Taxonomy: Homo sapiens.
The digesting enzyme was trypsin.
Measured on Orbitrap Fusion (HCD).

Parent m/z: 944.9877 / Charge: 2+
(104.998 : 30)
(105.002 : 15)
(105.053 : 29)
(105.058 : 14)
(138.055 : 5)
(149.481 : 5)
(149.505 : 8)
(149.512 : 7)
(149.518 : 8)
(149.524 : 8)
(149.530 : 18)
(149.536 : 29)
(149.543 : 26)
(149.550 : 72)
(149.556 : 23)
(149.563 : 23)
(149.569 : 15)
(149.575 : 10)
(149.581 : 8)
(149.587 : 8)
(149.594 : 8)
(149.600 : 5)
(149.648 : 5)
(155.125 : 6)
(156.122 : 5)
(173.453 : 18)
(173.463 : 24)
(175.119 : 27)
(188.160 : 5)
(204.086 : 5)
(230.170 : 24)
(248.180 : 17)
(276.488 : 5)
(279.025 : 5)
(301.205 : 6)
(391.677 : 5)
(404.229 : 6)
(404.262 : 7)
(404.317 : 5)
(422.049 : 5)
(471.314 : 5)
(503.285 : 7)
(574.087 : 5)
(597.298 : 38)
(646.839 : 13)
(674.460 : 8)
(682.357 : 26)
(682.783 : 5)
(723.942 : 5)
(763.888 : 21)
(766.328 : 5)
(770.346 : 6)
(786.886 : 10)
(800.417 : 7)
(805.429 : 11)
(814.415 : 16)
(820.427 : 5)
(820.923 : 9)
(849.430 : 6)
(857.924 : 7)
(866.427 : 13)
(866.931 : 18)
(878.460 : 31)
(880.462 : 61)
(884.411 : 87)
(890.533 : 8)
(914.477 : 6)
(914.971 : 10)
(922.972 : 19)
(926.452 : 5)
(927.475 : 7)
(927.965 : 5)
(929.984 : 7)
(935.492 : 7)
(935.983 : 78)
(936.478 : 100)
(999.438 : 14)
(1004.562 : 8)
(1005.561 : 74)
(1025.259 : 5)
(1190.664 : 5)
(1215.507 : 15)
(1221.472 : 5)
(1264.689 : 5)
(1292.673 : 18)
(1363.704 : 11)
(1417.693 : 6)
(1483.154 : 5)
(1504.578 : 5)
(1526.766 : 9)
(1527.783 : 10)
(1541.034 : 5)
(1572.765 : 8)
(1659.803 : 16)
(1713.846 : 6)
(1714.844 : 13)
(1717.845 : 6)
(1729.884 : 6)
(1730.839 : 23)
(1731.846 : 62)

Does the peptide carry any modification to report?
Yes, this peptide has a TMT 6/10/11-plex tag on the N-terminus and a TMT 6/10/11-plex tag on K2.

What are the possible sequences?
[TMT6plex]-SK[TMT6plex]SEDSAEAYTSR
ID confidence: firm, 99%
Alternatives: none

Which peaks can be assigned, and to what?
936.48 [parent-NH3++], 884.41 [y8], 935.98 [parent-H2O++], 1005.56 [b5], 597.30 [y5], 175.12 [y1], 682.36 [b9++], 230.17 [whole tag], 763.89 [b10++], 1292.67 [b8], 814.42 [b11++], 1215.51 [y11], 999.44 [y9], 1714.84 [b12], 646.84 [b8++], 1363.70 [b9], 786.89 [y12++], 1526.77 [b10], 674.46 [b2], 1572.77 [y12], 890.53 [b4], 857.92 [b12++]

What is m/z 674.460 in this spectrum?
m/z 674.460 is identified as b2, representing the first 2 residues (SK), charge 1+.